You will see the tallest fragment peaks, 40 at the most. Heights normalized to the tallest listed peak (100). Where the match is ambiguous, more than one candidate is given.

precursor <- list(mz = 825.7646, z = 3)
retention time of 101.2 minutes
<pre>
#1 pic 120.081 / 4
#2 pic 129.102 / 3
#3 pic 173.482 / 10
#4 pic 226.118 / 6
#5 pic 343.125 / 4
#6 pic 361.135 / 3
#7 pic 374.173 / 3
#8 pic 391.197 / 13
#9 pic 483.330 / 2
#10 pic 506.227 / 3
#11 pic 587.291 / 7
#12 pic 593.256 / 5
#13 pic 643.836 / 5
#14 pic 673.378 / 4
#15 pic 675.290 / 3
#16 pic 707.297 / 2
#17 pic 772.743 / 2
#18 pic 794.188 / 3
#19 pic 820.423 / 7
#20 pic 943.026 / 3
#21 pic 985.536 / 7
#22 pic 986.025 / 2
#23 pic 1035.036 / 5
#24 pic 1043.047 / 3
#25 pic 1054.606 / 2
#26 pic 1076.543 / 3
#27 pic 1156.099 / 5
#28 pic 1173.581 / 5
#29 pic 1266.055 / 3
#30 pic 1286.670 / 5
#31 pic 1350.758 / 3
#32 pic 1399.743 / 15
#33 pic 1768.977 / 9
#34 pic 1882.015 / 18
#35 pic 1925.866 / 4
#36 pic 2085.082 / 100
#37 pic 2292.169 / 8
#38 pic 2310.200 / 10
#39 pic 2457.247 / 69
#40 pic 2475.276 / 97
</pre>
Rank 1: [+42.0106]-SSSGLNSEKVAALIQKLNSDPQF 0.90
PTMs: acetylation on the N-terminus
Molecular formula: C107H175N29O38
Matched intensity: 69%
Cleavages seen: 10 of 22
Protein: Bleomycin hydrolase (BLMH, Q13867)
Position in protein: 2-24
Taxon: Homo sapiens
Order not fixed by the main ion series: S1-G4, L5-S7, E8-A12, Q15-L17, P21-Q22
Peak identities: imm. F at 120.08, internal PQ at 226.12, b4-H2O at 343.13, b4 at 361.14, y3-NH3 at 374.17, y3 at 391.20, internal LIQK at 483.33, y4 at 506.23, b12++ at 587.29, y5 at 593.26, b13++ at 643.84, b7 at 675.29, y6 at 707.30, b19++ at 985.54, b20++ at 1043.05, y9 at 1076.54, b12 at 1173.58, b13 at 1286.67, b14 at 1399.74, b17 at 1768.98, b20 at 2085.08, b22-H2O at 2292.17, b22 at 2310.20, parent at 2475.28

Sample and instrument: The sample under study is from Homo sapiens. The peptides were measured without protease digestion. Tandem mass spectra were obtained on Orbitrap Fusion.